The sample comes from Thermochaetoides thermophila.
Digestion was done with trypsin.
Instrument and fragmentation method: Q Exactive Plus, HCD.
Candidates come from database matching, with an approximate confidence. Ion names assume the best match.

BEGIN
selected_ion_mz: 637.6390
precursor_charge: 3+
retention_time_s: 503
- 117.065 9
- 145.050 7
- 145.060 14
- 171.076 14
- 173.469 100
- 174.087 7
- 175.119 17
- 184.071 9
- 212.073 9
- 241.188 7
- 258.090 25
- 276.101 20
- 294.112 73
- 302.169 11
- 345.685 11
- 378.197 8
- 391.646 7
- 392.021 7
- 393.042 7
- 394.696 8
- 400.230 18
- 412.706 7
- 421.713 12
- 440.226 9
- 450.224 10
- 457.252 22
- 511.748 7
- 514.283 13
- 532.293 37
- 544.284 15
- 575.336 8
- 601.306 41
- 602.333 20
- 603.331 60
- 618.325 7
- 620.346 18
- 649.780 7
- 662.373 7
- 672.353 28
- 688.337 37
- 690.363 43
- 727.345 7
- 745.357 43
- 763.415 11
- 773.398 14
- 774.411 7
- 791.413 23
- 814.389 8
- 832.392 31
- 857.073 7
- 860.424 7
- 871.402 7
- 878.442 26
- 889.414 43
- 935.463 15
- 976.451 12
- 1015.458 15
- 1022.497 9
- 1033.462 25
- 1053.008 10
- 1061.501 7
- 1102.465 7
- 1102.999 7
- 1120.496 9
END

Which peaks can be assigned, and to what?
175.119	y1+ +R
400.230	y4+ +PGA
457.252	y5+ +G
544.284	y6+ +S
601.306	y7+ +G
688.337	y8+ +S
745.357	y9+ +G
832.392	y10+ +S
889.414	y11+ +G
976.451	y12+ +S
1033.462	y13+ +G
1120.496	y14+ +S
532.293	b3+ +[TMT6plex]-TNS
603.331	b4+ +A
690.363	b5+ +S
791.413	b6+ +T
878.442	b7+ +S
935.463	b8+ +G
1022.497	b9+ +S
440.226	y5-NH3+
727.345	y9-H2O+
871.402	y11-H2O+
1015.458	y13-H2O+
514.283	b3-H2O+
672.353	b5-H2O+
773.398	b6-H2O+
860.424	b7-H2O+
1061.501	b10-H2O+
575.336	a4+
763.415	a6+
117.065	int SG-CO
145.060	int SG

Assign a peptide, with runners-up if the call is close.
* [TMT6plex]-TNSASTSGSGSGSGSGPGAR, 0.99

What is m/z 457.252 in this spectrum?
The identity of the m/z 457.252 peak is y5+: the last 5 residues (GPGAR), charge 1+.